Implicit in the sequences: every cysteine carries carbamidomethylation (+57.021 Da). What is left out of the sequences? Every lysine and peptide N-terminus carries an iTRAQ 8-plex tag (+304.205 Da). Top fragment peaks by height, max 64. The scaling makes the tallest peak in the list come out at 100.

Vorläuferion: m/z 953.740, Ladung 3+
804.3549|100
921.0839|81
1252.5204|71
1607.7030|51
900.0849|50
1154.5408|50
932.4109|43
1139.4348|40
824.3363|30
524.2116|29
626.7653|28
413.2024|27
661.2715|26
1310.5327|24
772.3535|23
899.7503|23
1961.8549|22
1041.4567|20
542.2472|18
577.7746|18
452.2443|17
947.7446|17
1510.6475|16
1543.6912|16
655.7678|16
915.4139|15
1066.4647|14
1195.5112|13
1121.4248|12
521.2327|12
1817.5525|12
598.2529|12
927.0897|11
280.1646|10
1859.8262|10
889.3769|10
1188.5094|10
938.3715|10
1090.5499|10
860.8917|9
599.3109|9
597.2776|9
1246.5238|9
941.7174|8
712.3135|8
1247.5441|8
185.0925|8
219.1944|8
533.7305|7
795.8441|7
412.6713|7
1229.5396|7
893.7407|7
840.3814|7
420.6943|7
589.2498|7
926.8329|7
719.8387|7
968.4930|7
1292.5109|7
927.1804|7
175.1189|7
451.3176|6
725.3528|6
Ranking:
- M[Oxidation]FGS[Phospho]DSNLPSIDELEYHSM[Oxidation]DR (99%)
PTMs: oxidation on M1, phosphorylation on S4 and oxidation on M19
Formula: C110[13C]7H180N30[15N]O46PS2
Theoretical neutral mass: 2858.2083 Da
Backbone bonds with an ion: 14 of 20
Neutral mass: 2858.198 Da
Fragment matches:
804.3549|100 y13++
921.0839|81 prec-H3PO4+++
1252.5204|71 b8
1607.7030|51 y13
900.0849|50 n/a
1154.5408|50 b8-H3PO4
932.4109|43 prec-CH4SO+++
1139.4348|40 b7
824.3363|30 y6
524.2116|29 y4
626.7653|28 n/a
413.2024|27 int. PSID
661.2715|26 y5
1310.5327|24 y10
772.3535|23 y13-CH4SO++
899.7503|23 n/a
1961.8549|22 n/a
1041.4567|20 b7-H3PO4
542.2472|18 int. PSIDE
577.7746|18 n/a
452.2443|17 b1
947.7446|17 prec-H2O+++
1510.6475|16 y12
1543.6912|16 y13-CH4SO
655.7678|16 y10++
915.4139|15 n/a
1066.4647|14 y8
1195.5112|13 y9
1121.4248|12 b7-H2O
521.2327|12 n/a
1817.5525|12 n/a
598.2529|12 y9++
927.0897|11 n/a
280.1646|10 n/a
1859.8262|10 n/a
889.3769|10 y7-CH4SO
1188.5094|10 b8-CH4SO
938.3715|10 b5
1090.5499|10 n/a
860.8917|9 y14++
599.3109|9 b2
597.2776|9 y5-CH4SO
1246.5238|9 y10-CH4SO
941.7174|8 n/a
712.3135|8 y11++
1247.5441|8 y10-CH4SO M+1
185.0925|8 int. PS
219.1944|8 n/a
533.7305|7 y8++
795.8441|7 y13-NH3++
412.6713|7 y6++
1229.5396|7 n/a
893.7407|7 n/a
840.3814|7 b5-H3PO4
420.6943|7 n/a
589.2498|7 y9-H2O++
926.8329|7 n/a
719.8387|7 n/a
968.4930|7 n/a
1292.5109|7 y10-H2O
927.1804|7 n/a
175.1189|7 y1
451.3176|6 n/a
725.3528|6 b4-H3PO4

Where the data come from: The sample comes from Phaeodactylum tricornutum. Sample details: material: cells; fraction: fraction 2. Which instrument? LTQ Orbitrap Velos.